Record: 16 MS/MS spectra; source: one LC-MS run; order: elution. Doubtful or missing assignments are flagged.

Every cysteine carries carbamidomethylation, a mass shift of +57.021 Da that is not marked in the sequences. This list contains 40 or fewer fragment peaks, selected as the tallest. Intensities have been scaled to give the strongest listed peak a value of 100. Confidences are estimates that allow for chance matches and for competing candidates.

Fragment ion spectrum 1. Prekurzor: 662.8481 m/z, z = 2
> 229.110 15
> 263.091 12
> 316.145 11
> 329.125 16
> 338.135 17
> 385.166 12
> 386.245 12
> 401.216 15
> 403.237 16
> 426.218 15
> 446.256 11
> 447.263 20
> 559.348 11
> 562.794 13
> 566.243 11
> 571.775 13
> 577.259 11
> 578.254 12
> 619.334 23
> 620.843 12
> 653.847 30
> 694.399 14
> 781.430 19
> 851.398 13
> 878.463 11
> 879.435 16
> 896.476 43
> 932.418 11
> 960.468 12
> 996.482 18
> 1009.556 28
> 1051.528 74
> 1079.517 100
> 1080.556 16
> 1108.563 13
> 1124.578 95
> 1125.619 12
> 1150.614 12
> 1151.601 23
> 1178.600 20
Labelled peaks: 446.256 = y4; 559.348 = y5; 879.435 = b8; 1178.600 = b11; 653.847 = p-H2O 2+
Top candidate: HQQLSGDLAVEK
How sure: more likely than not

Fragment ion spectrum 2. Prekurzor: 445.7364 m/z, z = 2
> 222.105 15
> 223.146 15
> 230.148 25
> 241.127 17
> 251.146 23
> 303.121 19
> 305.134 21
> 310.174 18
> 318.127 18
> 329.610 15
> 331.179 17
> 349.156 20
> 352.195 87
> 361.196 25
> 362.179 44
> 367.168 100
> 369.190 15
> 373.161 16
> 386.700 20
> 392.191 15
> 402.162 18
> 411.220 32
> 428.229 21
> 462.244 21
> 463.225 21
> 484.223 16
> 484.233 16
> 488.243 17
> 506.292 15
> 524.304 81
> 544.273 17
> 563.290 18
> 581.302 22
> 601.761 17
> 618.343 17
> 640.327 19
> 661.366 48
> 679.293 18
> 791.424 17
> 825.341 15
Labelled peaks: 411.220 = y3; 352.195 = b3; 230.148 = y2-H2O; 386.700 = y7-NH3 2+; 462.244 = b5-H2O
Top candidate: TLHGAYTK
How sure: more likely than not

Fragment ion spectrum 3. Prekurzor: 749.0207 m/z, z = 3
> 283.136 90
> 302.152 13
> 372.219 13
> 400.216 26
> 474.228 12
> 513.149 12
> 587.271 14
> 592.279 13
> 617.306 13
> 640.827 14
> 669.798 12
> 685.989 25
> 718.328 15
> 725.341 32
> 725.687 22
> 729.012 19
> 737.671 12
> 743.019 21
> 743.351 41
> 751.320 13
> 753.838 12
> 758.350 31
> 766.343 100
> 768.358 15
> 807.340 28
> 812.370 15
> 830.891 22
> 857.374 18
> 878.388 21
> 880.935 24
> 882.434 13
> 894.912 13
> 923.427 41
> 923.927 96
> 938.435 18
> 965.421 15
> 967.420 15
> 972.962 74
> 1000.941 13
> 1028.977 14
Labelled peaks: 807.340 = y7; 878.388 = y8; 965.421 = y9; 766.343 = y14 2+; 894.912 = y16 2+; 923.427 = y17 2+; 972.962 = y18 2+; 725.341 = y20 3+; 400.216 = b4; 640.827 = b12 2+; 283.136 = b3-H2O; 743.019 = p-H2O 3+; 743.351 = p-NH3 3+
Top candidate: ATQVGEKPPKDESASEESEAR
How sure: highly likely
Protein match: Vasodilator-stimulated phosphoprotein (Vasp, P70460)

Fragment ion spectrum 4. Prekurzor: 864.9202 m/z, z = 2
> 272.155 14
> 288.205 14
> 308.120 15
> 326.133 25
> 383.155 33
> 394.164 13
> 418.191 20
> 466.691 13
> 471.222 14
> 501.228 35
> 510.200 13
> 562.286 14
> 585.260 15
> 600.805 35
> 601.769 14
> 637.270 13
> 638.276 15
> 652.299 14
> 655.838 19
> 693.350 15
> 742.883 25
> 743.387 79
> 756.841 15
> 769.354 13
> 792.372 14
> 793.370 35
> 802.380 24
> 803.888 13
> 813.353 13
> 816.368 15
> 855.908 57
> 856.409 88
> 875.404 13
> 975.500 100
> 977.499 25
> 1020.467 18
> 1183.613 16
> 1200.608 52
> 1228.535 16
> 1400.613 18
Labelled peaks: 975.500 = y8; 1200.608 = y10; 600.805 = y10 2+; 693.350 = y12 2+; 742.883 = y13 2+; 655.838 = y11-H2O 2+; 326.133 = b3-H2O; 383.155 = b4-H2O; 855.908 = p-H2O 2+; 856.409 = p-NH3 2+
Top candidate: EDVGQPQPGRENFQK
How sure: highly likely
Protein match: Transgelin-2 (Tagln2, Q9WVA4)

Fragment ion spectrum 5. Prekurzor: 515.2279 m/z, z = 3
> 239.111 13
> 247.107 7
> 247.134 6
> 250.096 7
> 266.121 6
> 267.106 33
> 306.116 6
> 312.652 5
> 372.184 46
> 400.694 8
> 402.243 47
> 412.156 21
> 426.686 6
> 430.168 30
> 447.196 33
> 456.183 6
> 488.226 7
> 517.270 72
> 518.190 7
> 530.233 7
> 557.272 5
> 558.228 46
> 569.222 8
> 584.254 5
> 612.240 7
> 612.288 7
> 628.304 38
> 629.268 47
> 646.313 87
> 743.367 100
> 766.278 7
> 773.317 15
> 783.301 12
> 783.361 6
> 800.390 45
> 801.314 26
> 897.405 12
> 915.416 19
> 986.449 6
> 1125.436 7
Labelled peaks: 800.390 = y8; 400.694 = y8 2+; 915.416 = y9; 629.268 = b6; 783.361 = y8-NH3; 897.405 = y9-H2O
Top candidate: DDLPSTDDSGSGLHK
How sure: about even

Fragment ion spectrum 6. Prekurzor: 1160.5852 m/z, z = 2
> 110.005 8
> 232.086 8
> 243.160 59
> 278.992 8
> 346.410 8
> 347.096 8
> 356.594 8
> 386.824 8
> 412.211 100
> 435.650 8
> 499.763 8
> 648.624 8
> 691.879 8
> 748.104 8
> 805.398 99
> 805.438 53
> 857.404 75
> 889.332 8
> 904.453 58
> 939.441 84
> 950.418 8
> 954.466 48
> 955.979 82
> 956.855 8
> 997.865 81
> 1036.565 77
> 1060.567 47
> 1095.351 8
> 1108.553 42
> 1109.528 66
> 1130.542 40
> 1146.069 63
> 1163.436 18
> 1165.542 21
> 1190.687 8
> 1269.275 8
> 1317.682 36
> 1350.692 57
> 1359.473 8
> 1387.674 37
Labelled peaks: 805.398 = y8; 1350.692 = y13; 904.453 = y17 2+; 412.211 = b4; 857.404 = b8; 1387.674 = b13; 1108.553 = y21-NH3 2+; 955.979 = b18-H2O 2+
Top candidate: SPQVTTENITTNTKPQTSTSGK
How sure: highly likely
Protein match: Proliferation marker protein Ki-67 (Mki67, E9PVX6)

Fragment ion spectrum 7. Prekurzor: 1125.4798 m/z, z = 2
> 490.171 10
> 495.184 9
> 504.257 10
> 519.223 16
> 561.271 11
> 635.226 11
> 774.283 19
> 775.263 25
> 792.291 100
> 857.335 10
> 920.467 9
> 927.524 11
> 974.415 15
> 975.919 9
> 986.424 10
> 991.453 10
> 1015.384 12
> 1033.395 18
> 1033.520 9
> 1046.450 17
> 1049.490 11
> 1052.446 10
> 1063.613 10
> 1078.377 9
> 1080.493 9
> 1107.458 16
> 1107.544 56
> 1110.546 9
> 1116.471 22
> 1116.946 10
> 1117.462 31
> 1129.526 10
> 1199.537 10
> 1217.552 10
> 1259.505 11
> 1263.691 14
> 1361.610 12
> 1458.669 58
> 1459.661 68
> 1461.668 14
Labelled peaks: 991.453 = y9; 1217.552 = y11; 1361.610 = y13; 1458.669 = y14; 974.415 = y19 2+; 1046.450 = y21 2+; 792.291 = b9; 1033.395 = b12; 1259.505 = b14; 1199.537 = y11-H2O; 774.283 = b9-H2O; 775.263 = b9-NH3; 1015.384 = b12-H2O; 1116.471 = p-H2O 2+; 1116.946 = p-NH3 2+; 1459.661 = y14 M+1
Top candidate: ASGSGSCNAPGSPEGSSQLCSPR
How sure: highly likely
Protein match: Bridging integrator 2 (Bin2, D3Z6Q9)

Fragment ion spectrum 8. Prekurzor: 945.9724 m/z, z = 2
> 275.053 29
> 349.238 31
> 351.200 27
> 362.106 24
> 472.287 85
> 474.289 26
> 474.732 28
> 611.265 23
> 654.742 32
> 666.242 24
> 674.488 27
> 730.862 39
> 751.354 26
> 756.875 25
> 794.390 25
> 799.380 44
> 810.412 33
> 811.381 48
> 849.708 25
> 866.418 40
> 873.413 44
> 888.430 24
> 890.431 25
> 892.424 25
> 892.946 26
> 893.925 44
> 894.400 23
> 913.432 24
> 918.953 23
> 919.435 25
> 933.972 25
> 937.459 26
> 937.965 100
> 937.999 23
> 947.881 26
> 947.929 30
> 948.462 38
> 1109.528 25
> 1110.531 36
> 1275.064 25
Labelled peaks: 351.200 = y3; 811.381 = y14 2+; 810.412 = b7; 1110.531 = b9; 799.380 = b14 2+; 349.238 = b3-H2O; 937.459 = p-NH3 2+
Top candidate: IRPGEQEHYESTIGFK
How sure: highly likely
Protein match: Protein 4.1 (Epb41, P48193)

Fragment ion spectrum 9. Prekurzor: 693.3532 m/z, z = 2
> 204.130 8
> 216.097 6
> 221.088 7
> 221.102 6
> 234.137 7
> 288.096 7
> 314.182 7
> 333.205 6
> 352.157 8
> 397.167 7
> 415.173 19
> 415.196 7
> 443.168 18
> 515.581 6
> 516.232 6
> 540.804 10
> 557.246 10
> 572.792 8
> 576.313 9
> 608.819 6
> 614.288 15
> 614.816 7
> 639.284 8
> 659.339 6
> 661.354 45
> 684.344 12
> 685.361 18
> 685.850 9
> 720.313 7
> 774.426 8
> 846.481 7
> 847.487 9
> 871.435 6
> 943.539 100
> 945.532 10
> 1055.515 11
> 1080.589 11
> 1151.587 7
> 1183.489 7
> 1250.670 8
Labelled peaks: 846.481 = y8; 943.539 = y9; 1080.589 = y10; 540.804 = y10 2+; 443.168 = b4; 639.284 = b6; 1055.515 = b10; 314.182 = y3-NH3; 288.096 = b3-H2O; 415.173 = a4; 661.354 = p-CH4SO 2+; 684.344 = p-H2O 2+
Top candidate: ASM(+15.99)HPVTAMLVGR
How sure: highly likely
Protein match: Leukotriene A-4 hydrolase (Lta4h, P24527)

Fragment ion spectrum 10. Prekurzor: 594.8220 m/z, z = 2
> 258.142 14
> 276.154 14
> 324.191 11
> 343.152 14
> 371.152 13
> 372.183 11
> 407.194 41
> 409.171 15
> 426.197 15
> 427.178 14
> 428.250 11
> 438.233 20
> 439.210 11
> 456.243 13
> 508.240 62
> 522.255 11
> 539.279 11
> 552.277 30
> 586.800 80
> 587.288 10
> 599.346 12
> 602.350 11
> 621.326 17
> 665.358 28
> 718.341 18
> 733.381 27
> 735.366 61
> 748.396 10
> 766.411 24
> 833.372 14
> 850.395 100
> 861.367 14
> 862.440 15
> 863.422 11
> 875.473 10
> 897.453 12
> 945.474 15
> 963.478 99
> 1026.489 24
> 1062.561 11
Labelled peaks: 602.350 = y5; 875.473 = y8
Top candidate: LAESSVDLNLK
How sure: about even
Another precursor seems to contribute: QVLDNLTMEK [z=2] - 276.154 = y2; 407.194 = y3; 456.243 = b4; 508.240 = y4; 621.326 = y5; 735.366 = y6; 850.395 = y7; 963.478 = y8

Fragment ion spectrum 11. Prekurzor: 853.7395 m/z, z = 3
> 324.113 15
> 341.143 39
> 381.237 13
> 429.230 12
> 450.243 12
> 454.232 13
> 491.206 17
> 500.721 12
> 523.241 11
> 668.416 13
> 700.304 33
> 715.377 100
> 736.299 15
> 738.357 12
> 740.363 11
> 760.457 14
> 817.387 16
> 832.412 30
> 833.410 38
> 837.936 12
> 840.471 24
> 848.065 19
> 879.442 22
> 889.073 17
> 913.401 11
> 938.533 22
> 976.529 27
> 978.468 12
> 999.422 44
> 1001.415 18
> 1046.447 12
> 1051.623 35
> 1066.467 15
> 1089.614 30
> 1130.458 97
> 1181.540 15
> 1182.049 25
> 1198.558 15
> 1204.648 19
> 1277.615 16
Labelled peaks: 760.457 = y7; 976.529 = y9; 1089.614 = y10; 1204.648 = y11; 715.377 = y13 2+; 700.304 = b5; 999.422 = b8; 1130.458 = b9; 491.206 = b8-H2O 2+; 1066.467 = b9-CH4SO; 1198.558 = b21-NH3 2+; 832.412 = p-CH4SO 3+; 848.065 = p-NH3 3+; 341.143 = internal QPD; 454.232 = internal PQDL
Top candidate: (+42.01)-M(+15.99)ERPQPDSMPQDLSEALKEATK
How sure: highly likely
Protein match: Heme oxygenase 1 (Hmox1, P14901)

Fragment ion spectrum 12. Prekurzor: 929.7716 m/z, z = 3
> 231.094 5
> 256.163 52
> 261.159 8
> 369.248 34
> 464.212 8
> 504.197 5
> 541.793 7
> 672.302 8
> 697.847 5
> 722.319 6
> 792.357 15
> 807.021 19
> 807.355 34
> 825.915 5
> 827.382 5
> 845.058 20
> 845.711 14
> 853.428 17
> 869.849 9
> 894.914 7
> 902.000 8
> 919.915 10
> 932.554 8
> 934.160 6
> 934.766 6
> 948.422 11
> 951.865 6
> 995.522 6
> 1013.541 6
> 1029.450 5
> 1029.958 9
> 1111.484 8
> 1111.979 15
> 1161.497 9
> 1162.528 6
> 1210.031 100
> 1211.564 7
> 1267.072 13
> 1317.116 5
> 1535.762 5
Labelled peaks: 853.428 = y7; 1029.450 = y18 2+; 1161.497 = y20 2+; 1210.031 = y21 2+; 256.163 = b3; 369.248 = b4; 1029.958 = y18 2+ M+1
Top candidate: GVVIPTYYGNSNGAPCHFPFTFEGR
How sure: about even

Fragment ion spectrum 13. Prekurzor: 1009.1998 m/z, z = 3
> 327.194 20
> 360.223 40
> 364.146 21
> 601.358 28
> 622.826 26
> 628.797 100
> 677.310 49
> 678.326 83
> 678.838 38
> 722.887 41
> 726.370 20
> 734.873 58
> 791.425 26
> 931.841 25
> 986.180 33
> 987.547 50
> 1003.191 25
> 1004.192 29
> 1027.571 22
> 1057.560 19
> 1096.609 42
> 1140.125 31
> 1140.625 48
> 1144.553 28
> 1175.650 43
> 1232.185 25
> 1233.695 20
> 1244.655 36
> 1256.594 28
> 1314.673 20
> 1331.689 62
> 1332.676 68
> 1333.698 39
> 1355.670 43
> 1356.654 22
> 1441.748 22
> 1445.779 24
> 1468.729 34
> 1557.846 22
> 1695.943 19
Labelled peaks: 360.223 = y4; 601.358 = y6; 987.547 = y9; 1244.655 = y11; 622.826 = y11 2+; 1331.689 = y12; 722.887 = y13 2+; 1557.846 = y14; 1027.571 = y19 2+; 677.310 = b6; 1256.594 = b12; 628.797 = b12 2+; 1355.670 = b13; 678.326 = b13 2+; 1468.729 = b14; 734.873 = b14 2+; 791.425 = b15 2+; 1333.698 = b24 2+; 1314.673 = y12-NH3; 726.370 = b14-NH3 2+; 1003.191 = p-H2O 3+
Top candidate: AYAEELASHGLNVILISQEEEKLQAAAK
How sure: highly likely
Protein match: Inactive hydroxysteroid dehydrogenase-like protein 1 (Hsdl1, Q8BTX9)

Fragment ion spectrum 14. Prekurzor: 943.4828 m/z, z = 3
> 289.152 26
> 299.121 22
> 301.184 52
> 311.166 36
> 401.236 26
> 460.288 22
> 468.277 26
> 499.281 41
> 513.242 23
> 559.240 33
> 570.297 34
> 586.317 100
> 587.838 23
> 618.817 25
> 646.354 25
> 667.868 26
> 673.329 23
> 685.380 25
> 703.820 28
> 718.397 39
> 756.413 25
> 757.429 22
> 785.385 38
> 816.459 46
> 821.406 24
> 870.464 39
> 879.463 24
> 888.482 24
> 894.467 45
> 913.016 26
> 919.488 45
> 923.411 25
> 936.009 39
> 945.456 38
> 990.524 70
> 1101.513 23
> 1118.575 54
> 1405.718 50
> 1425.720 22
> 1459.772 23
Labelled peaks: 586.317 = y5; 685.380 = y6; 756.413 = y7; 919.488 = y8; 990.524 = y9; 1118.575 = y10; 499.281 = b6; 646.354 = b7; 816.459 = b9; 1405.718 = b15; 311.166 = b4-H2O
Top candidate: ASAVLGFAVGTCTGIYAAQAYAVPNVEK
How sure: highly likely
Protein match: Predicted gene, 58354 (Gm58354, A0AAQ4VMW9)

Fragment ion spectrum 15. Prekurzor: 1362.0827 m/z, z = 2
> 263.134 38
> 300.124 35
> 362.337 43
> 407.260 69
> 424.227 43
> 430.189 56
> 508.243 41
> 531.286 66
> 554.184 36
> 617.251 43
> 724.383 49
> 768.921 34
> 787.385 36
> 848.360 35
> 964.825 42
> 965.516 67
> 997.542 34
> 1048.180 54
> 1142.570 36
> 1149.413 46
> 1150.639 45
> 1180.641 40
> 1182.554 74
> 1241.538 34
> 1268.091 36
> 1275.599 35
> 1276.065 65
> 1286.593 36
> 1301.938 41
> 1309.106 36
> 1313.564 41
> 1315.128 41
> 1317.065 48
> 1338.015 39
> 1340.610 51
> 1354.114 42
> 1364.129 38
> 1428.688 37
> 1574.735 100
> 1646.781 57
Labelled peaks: 407.260 = y3; 965.516 = y8; 1182.554 = y10; 1340.610 = y12; 1574.735 = y14; 300.124 = b3; 1149.413 = b10
Top candidate: NQGQCGSCWAFSASGCLEGQMFLK
How sure: highly likely
Protein match: Procathepsin L (Ctsl, P06797)

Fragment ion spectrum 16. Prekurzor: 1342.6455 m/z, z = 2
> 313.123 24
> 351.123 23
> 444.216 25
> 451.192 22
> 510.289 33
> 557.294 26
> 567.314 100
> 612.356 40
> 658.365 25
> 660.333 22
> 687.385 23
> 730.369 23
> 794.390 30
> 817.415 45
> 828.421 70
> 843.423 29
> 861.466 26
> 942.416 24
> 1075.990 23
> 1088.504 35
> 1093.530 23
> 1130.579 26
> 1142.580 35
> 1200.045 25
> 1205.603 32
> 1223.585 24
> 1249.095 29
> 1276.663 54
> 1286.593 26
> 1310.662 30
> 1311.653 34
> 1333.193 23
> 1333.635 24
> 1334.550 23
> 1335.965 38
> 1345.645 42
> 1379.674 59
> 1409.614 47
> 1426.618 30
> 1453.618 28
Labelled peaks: 510.289 = y4; 567.314 = y5; 730.369 = y6; 817.415 = y7; 1093.530 = y9; 444.216 = b4; 658.365 = b6; 1276.663 = b12; 1249.095 = y22-NH3 2+; 828.421 = b8-H2O; 1333.635 = p-H2O 2+
Top candidate: IGWSLTTSGM(+15.99)LLGEEEFSYGYSLK
How sure: highly likely
Protein match: Heterogeneous nuclear ribonucleoprotein U (Hnrnpu, Q8VEK3)

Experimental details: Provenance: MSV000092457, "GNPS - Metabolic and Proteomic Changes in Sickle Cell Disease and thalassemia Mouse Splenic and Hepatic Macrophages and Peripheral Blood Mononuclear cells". Taxon: Mus musculus. Conditions of this sample: material: spleen macrophages; health: beta-thalassemia; genotype: Hbbth3/+ (heterozygous beta1/beta2 globin deletion). The protease used was trypsin. The instrument in this experiment was timsTOF Pro 2.